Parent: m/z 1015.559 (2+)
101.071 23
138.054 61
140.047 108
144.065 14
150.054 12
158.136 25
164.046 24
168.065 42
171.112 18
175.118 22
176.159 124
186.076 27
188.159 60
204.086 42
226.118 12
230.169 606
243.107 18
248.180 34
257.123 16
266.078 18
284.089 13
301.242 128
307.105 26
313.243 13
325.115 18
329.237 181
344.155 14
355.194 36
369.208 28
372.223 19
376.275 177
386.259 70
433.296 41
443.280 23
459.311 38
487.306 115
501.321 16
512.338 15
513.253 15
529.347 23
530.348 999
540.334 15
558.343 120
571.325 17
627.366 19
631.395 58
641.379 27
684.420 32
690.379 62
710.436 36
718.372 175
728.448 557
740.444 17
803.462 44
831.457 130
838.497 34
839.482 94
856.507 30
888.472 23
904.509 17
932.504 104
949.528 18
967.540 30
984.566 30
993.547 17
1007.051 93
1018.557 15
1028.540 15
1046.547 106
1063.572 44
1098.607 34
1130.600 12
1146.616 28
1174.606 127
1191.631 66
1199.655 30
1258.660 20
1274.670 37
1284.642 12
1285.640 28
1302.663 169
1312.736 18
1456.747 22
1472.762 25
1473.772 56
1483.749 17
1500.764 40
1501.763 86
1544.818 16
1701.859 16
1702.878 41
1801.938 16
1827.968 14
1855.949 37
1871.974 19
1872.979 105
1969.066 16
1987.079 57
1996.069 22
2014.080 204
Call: (+229.16)-VGTAC(+57.02)LTNQQPTPGK(+229.16)
Assignment confidence: almost certain
Modified residues: a TMT 6/10/11-plex tag on the N-terminus, carbamidomethylation on C5 and a TMT 6/10/11-plex tag on K15
Matched intensity: 72%
Bond coverage: 14 of 14
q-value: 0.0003
Protein match: Peptidase S1 domain-containing protein (NEMVEDRAFT_v1g124772, A7SNF5)
Taxon: Nematostella vectensis
Observed mass: 2029.103 Da
Peak identities: 101.071 immonium Q, 226.118 int(QP), 230.169 intact tag, 243.107 int(NQ), 257.123 int(QQ), 301.242 a1, 329.237 b1, 344.155 int(TNQ), 376.275 y1, 386.259 b2, 433.296 y2, 459.311 a3, 487.306 b3, 512.338 y3-H2O, 530.348 y3, 540.334 b4-H2O, 558.343 b4, 631.395 y4, 690.379 a5, 710.436 y5-H2O, 718.372 b5, 728.448 y5, 803.462 a6, 831.457 b6, 838.497 y6-H2O, 839.482 y6-NH3, 856.507 y6, 904.509 a7, 932.504 b7, 967.540 y7-NH3, 984.566 y7, 1007.051 precursor-NH3^2+, 1018.557 a8, 1028.540 b8-H2O, 1046.547 b8, 1098.607 y8, 1146.616 a9, 1174.606 b9, 1199.655 y9, 1274.670 a10, 1284.642 b10-H2O, 1285.640 b10-NH3, 1302.663 b10, 1312.736 y10, 1472.762 y11, 1483.749 b12-NH3, 1500.764 b12, 1701.859 y14

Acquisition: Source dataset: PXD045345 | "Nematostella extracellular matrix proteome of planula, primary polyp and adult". The sample originates from Nematostella vectensis. Conditions of this sample: material: decellularized mesoglea (extracellular matrix). Digestion was done with trypsin. The experiment used Q Exactive as its mass spectrometer.